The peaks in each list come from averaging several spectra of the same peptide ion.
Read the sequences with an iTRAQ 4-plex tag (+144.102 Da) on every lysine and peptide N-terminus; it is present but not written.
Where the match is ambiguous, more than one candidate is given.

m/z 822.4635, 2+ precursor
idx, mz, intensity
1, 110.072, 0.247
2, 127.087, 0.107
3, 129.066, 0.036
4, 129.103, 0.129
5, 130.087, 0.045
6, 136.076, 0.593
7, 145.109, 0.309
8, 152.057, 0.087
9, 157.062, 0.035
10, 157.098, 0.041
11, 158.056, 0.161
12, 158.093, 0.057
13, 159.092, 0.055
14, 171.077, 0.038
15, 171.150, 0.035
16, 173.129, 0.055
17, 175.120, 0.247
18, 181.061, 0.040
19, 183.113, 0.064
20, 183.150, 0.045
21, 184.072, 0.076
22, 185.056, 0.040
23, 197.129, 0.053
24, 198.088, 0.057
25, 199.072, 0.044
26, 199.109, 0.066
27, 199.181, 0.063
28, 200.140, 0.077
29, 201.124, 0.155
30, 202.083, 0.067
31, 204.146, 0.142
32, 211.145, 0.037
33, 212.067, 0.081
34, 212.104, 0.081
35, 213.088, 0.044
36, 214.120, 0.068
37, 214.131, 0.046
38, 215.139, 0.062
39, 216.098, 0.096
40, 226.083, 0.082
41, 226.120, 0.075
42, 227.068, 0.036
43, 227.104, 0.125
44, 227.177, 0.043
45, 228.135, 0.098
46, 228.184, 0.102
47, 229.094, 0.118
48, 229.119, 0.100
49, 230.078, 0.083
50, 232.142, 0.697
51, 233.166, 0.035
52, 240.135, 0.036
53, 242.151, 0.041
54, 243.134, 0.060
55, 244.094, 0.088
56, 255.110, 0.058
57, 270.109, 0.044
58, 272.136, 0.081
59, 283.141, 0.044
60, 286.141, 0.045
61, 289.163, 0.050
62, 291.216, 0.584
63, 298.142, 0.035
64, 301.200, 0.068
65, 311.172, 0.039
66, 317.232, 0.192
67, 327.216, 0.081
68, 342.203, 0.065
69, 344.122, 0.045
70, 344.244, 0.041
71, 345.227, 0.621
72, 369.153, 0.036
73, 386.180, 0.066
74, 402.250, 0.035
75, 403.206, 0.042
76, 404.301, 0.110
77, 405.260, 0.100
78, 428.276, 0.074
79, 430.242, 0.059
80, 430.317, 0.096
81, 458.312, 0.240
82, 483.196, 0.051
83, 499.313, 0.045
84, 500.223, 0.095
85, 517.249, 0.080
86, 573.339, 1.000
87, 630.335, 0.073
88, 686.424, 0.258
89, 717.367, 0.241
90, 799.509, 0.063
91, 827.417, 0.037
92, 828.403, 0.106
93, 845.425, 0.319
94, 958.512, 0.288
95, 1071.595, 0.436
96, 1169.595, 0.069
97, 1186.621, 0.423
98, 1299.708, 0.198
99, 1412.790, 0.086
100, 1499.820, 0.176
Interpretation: SIIDLIQSLNNNR
Conf.: 0.99
Formula: C67[13C]3H122N21[15N]O23
Cleavages seen: 12 of 12
Identified fragments:
145.109  cleaved tag
158.093  y1-NH3
173.129  SL-CO internal
175.120  y1
183.113  SL-H2O internal
198.088  QS-H2O internal
199.181  II-CO internal
200.140  LN-CO internal
201.124  SL internal
204.146  a1
216.098  QS internal
227.177  II internal
228.135  LN internal
229.094  NN internal
229.119  ID internal
232.142  b1
242.151  IQ internal
272.136  y2-NH3
289.163  y2
317.232  a2
327.216  b2-H2O
342.203  IID internal
345.227  b2
386.180  y3-NH3
403.206  y3
430.317  a3
458.312  b3
500.223  y4-NH3
517.249  y4
573.339  b4
630.335  y5
686.424  b5
717.367  y6
799.509  b6
827.417  y7-H2O
828.403  y7-NH3
845.425  y7
958.512  y8
1071.595  y9
1169.595  y10-NH3
1186.621  y10
1299.708  y11
1412.790  y12

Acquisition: In terms of species, the sample is from Plasmodium falciparum. Precursors were fragmented using HCD.